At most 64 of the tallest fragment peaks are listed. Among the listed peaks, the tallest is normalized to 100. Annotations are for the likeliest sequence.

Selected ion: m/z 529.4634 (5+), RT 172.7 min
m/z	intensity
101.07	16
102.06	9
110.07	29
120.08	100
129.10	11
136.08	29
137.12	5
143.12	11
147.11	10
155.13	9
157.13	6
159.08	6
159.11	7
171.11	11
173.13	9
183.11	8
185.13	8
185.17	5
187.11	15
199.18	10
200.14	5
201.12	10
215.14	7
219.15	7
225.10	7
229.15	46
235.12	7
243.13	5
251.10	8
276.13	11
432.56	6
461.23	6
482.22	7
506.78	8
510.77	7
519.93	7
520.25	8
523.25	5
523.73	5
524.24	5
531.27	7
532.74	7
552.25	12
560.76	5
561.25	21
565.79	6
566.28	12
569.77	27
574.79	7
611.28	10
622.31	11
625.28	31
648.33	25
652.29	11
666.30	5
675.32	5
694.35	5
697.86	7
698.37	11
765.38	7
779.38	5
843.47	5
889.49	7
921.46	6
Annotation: y2 +PL (229.15) | y8 (921.46) | y8 2+ (461.23) | y9 2+ +V (510.77) | y10 2+ +Q (574.79) | y11 2+ +F (648.33) | y11 3+ (432.56) | y12 2+ +V (697.86) | b2 +HS (225.10) | b5 +LFH (622.31) | b8 2+ +PED (482.22) | b9 2+ +T (532.74) | b10 2+ +G (561.25) | b11 2+ +Q (625.28) | y10-H2O 2+ (565.79) | y10-NH3 2+ (566.28) | b9-H2O 2+ (523.73) | b10-H2O 2+ (552.25) | b12-NH3 2+ (666.30) | int. TG (159.08) | int. VS-CO (159.11) | int. SL-CO (173.13) | int. SL-H2O (183.11) | int. VS (187.11) | int. SL (201.12) | int. HP (235.12) | int. FQ (276.13) | immonium Q (101.07) | immonium E (102.06) | immonium H (110.07) | immonium F (120.08) | b9-H2O 2+ isotope (524.24) | y12 2+ isotope (698.37)
Sequences that fit:
1. HSLFHPEDTGQVFQVSHSFPHPL | almost certain
Mods: none; Formula: C122H171N33O34; Calculated monoisotopic mass: 2642.2666 Da; Bond coverage: 11 of 22; Source protein: Prostate-specific antigen (KLK3, P07288); Residues: 78-100; Species: Homo sapiens; Residues whose order the peaks leave open: H1-S2, L3-H5, P6-D8, S16-H21, P22-L23

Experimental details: Species of origin: Homo sapiens. The sample: material: prostate tissue (FFPE); method: Super-SILAC spike-in, Q Exactive; extract: whole cell protein extract, FASP, SAX fractionated. Fragmentation method: HCD.